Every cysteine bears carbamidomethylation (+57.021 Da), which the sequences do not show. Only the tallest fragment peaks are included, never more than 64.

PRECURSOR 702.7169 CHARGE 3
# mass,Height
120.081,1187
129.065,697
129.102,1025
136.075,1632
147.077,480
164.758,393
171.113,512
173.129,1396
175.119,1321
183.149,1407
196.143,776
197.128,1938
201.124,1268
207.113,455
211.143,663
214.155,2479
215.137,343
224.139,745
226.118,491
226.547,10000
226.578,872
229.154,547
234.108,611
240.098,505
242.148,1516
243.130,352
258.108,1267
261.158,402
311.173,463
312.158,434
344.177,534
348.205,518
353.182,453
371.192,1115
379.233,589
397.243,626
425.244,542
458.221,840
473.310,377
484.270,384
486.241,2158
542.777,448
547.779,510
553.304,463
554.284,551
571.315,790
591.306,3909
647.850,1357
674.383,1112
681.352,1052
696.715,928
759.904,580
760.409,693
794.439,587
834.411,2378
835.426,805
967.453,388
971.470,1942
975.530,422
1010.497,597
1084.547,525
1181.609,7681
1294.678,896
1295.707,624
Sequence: QLSIEQIIPLHCSGELIR
Reliability: very high, 99%
Modifications: only the fixed ones
Formula: C92H156N26O28S
Monoisotopic mass: 2105.1303 Da
Precursor error: -0.7 ppm
Intensity explained: 61%
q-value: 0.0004
Source protein: MBL fold metallo-hydrolase (CBS1_10200, A0ABX5QUB6)
Protein positions: 239-256
Taxon: Fervidobacterium changbaicum
Peaks accounted for:
| m/z | ion |
|---|---|
| 175.119 | y1 +R |
| 674.383 | y6 |
| 834.411 | y7 +C |
| 971.470 | y8 +H |
| 486.241 | y8++ |
| 1084.547 | y9 +L |
| 542.777 | y9++ |
| 1181.609 | y10 +P |
| 591.306 | y10++ |
| 1294.678 | y11 +I |
| 647.850 | y11++ |
| 242.148 | b2 +QL |
| 571.315 | b5 +SIE |
| 760.409 | b13++ |
| 759.904 | y13-NH3++ |
| 224.139 | b2-H2O |
| 311.173 | b3-H2O |
| 312.158 | b3-NH3 |
| 425.244 | b4-NH3 |
| 553.304 | b5-H2O |
| 554.284 | b5-NH3 |
| 681.352 | b6-H2O |
| 794.439 | b7-H2O |
| 214.155 | a2 |
| 696.715 | prec-H2O+++ |
| 173.129 | internal-LS-CO |
| 183.149 | internal-IP-CO |
| 201.124 | internal-LS |
| 211.143 | internal-IP |
| 240.098 | internal-EQ-H2O |
| 258.108 | internal-EQ |
| 348.205 | internal-PLH |
| 353.182 | internal-IEQ-H2O |
| 371.192 | internal-IEQ |
| 458.221 | internal-SIEQ |

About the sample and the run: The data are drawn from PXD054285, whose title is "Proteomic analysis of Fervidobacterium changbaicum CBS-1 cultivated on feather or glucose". organism=Fervidobacterium changbaicum. Enzymatic digestion was performed using trypsin. Spectra from Orbitrap Exploris 480.